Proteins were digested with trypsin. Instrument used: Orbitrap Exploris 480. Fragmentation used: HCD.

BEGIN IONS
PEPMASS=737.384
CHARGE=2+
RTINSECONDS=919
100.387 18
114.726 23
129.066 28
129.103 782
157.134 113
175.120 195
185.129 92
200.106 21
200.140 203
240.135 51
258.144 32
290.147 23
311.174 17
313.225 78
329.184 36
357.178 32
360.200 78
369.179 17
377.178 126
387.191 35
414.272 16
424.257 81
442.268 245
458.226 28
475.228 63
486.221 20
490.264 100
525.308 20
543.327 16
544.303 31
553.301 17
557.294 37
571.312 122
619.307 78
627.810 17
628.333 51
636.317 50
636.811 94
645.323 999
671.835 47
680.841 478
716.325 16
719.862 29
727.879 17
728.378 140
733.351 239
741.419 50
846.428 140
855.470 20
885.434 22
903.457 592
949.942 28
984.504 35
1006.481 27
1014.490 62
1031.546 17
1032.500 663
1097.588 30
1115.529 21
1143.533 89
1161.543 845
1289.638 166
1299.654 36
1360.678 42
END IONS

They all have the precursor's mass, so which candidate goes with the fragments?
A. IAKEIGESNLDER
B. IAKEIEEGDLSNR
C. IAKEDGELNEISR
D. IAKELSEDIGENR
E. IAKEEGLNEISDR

Answer: E (IAKEEGLNEISDR).

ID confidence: firm, 99%
Fragment ions: 175.12 -> y1+; 290.15 -> y2+; 377.18 -> y3+; 490.26 -> y4+; 619.31 -> y5+; 733.35 -> y6+; 846.43 -> y7+; 903.46 -> y8+; 1032.50 -> y9+; 1161.54 -> y10+; 1289.64 -> y11+; 645.32 -> y11++; 1360.68 -> y12+; 680.84 -> y12++; 185.13 -> b2+; 313.23 -> b3+; 442.27 -> b4+; 571.31 -> b5+; 628.33 -> b6+; 741.42 -> b7+; 984.50 -> b9+; 1097.59 -> b10+; 1299.65 -> b12+; 716.33 -> y6-NH3+; 1014.49 -> y9-H2O+; 1143.53 -> y10-H2O+; 636.32 -> y11-H2O++; 636.81 -> y11-NH3++; 671.84 -> y12-H2O++; 424.26 -> b4-H2O+; 553.30 -> b5-H2O+; 157.13 -> a2+; 414.27 -> a4+; 728.38 -> prec-H2O++; 200.14 -> internal AK; 240.14 -> internal KE-H2O; 258.14 -> internal KE; 311.17 -> internal AKE-H2O; 329.18 -> internal AKE; 357.18 -> internal LNE; 369.18 -> internal KEE-H2O; 387.19 -> internal KEE; 458.23 -> internal AKEE